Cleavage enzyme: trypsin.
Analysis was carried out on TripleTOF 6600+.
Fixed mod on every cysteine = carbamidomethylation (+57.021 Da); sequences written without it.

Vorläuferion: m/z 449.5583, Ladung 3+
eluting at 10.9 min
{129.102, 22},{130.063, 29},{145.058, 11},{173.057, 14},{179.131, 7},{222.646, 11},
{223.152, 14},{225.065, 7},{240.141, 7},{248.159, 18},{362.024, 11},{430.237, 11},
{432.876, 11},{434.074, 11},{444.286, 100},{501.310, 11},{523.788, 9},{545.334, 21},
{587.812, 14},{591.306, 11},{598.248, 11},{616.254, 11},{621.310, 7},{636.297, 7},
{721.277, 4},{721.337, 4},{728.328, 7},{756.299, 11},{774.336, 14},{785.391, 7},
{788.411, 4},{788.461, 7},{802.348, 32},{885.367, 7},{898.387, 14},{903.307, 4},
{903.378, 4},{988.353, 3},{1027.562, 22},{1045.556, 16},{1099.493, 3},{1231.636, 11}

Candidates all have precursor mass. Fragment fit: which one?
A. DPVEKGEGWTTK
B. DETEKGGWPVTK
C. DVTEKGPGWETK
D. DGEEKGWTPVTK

D, sequence DGEEKGWTPVTK.

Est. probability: 0.99
What each peak is:
- y_2, 248.159
- y_4, 444.286
- y_4++, 222.646
- y_5, 545.334
- y_9, 1045.556
- y_10++, 587.812
- y_11, 1231.636
- b_2, 173.057
- b_6, 616.254
- b_7, 802.348
- b_8, 903.378
- b_10, 1099.493
- y_1-H2O, 129.102
- y_9-H2O, 1027.562
- b_6-H2O, 598.248
- b_8-H2O, 885.367
- a_2, 145.058